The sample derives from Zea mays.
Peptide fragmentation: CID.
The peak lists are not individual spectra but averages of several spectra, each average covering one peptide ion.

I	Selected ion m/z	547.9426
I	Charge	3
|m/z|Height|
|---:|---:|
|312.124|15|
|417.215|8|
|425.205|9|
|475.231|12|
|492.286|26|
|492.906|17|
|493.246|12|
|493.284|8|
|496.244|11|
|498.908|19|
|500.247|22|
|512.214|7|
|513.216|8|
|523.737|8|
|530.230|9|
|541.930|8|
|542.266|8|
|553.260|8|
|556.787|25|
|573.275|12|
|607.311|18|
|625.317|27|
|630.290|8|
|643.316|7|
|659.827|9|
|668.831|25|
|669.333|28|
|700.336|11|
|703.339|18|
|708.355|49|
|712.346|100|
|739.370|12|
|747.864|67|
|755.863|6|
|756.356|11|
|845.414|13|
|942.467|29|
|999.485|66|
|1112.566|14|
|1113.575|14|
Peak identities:
712.346	y13++
747.864	y14++
999.485	y9+
708.355	y6+
942.467	y8+
669.333	y12++ 13C
625.317	y11++
492.286	y4+
556.787	y10++
668.831	y12++
500.247	y9++
498.908	y14+++
703.339	y13-H2O++
607.311	y5+
312.124	internal SSH
1113.575	y10+ 13C
1112.566	y10+
845.414	y7+
475.231	y13+++
700.336	b7+
425.205	internal SSHI
530.230	b5+
659.827	y12-H2O++
542.266	precursor-H2O+++ 13C
493.284	y4+ 13C
541.930	precursor-H2O+++
512.214	b5-H2O+
643.316	b6+
Possible sequences:
1. FASSHIGPHTDFAVR - 99%
Matched intensity: 85%
Backbone bonds with an ion: 11 of 14